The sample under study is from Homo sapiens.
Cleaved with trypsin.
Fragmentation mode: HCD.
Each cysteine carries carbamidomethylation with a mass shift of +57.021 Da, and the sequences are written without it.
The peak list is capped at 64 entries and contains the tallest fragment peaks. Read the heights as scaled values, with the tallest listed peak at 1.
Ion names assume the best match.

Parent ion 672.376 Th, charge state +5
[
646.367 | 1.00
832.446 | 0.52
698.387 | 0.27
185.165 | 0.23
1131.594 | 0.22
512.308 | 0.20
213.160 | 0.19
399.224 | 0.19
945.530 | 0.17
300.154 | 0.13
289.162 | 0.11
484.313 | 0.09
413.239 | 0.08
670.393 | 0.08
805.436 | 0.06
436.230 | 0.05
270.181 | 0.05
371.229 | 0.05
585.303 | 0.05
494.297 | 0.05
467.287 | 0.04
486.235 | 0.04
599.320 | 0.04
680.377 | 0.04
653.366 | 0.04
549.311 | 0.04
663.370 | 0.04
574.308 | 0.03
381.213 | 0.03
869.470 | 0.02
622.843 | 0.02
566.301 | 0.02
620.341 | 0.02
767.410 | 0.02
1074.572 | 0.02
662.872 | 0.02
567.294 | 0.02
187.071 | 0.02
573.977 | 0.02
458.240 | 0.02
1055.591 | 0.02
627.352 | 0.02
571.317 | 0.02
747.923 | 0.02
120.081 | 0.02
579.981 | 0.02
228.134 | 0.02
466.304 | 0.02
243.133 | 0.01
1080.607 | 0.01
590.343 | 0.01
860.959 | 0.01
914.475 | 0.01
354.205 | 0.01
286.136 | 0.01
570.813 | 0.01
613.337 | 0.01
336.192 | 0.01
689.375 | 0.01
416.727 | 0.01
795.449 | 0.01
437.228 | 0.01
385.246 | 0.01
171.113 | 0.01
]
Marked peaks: y10++ = 570.813; y11++ +L = 627.352; y12++ +A = 662.872; y14++ +GL = 747.923; y15++ +N[Deamidated] = 805.436; y16++ +Q = 869.470; y16+++ = 579.981; y20+++ = 689.375; b12 = 1080.607; y16-NH3++ = 860.959; y10++ M+1 = 571.317
Peptide matches:
#1 LAAGAGLQLVDAVLTGAVQN[Deamidated]GLALVRPPGHHGQR | tentative, 60%
Neutral mass: 3356.844 Da